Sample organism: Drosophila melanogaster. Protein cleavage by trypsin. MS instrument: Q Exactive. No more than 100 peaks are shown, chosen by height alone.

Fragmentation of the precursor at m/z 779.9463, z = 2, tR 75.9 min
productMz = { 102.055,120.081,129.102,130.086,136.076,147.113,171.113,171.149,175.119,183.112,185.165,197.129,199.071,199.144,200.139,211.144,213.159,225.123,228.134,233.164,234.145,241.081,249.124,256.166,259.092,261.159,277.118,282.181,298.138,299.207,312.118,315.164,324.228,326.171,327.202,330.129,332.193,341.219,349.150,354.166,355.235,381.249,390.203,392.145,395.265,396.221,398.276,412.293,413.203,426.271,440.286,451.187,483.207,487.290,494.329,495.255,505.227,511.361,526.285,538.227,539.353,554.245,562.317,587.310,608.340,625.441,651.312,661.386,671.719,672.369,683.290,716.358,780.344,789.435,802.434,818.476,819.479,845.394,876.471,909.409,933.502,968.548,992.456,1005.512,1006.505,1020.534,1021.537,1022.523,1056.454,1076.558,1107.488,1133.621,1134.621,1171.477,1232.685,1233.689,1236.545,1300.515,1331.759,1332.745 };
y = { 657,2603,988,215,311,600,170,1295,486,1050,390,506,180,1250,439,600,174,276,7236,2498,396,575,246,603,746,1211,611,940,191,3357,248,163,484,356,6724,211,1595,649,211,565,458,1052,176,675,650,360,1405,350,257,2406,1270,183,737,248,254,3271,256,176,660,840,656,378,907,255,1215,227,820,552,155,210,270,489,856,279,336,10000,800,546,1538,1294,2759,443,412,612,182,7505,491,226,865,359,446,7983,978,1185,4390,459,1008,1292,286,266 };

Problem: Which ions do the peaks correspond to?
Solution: 147.113 (y1 +K); 332.193 (y3 +GQ); 495.255 (y4 +Y); 608.340 (y5 +L); 818.476 (y7 +PL); 933.502 (y8 +D); 1020.534 (y9 +S); 1133.621 (y10 +L); 1232.685 (y11 +V); 1331.759 (y12 +V); 228.134 (b3 +AGV); 327.202 (b4 +V); 426.271 (b5 +V); 539.353 (b6 +L); 129.102 (y1-H2O); 130.086 (y1-NH3); 315.164 (y3-NH3); 200.139 (a3); 299.207 (a4); 398.276 (a5); 511.361 (a6); 171.149 (internal VV-CO); 185.165 (internal VL-CO); 199.144 (internal VV); 211.144 (internal PL); 213.159 (internal VL); 256.166 (internal GVV); 324.228 (internal PLL); 326.171 (internal DPL); 349.150 (internal YGQ); 355.235 (internal GVVV); 413.203 (internal LSDP); 487.290 (internal PLLY); 672.369 (internal PLLYGQ); 136.076 (imm. Y); 819.479 (y7 M+1); 1021.537 (y9 M+1); 1134.621 (y10 M+1); 1233.689 (y11 M+1)

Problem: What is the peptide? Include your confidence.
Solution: AGVVVLSDPLLYGQK
Certainty: high
Another precursor seems to contribute: LFEDFEELSM(ox)ER/2 at m/z 780.84, with 175.119 (y1); 261.159 (b2); 390.203 (b3); 505.227 (b4); 538.227 (y4); 651.312 (y5)